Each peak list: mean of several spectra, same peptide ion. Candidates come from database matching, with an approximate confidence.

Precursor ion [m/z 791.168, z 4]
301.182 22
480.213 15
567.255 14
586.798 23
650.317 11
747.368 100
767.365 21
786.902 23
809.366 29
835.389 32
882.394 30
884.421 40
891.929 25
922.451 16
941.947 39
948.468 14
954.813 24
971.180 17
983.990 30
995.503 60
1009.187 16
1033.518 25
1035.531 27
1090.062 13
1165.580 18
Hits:
1. HNIDITDILHPDGNNLLAVLVHPPDHPGK | near certain
Stretches of unproven order: H1-D4, I5-D7, P11-N15, P24-H26, P27-K29
Annotated peaks: 301.182 y3, 480.213 b4, 586.798 b10++, 650.317 y6, 747.368 y7, 786.902 prec-NH3++++, 809.366 b7, 835.389 b15++, 884.421 y8, 891.929 b16++, 922.451 b8, 948.468 b17++, 983.990 b18++, 995.503 y19++, 1033.518 b19++, 1035.531 b9, 1090.062 b20++

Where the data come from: The sample was sourced from Zea mays. Dissociation method: CID.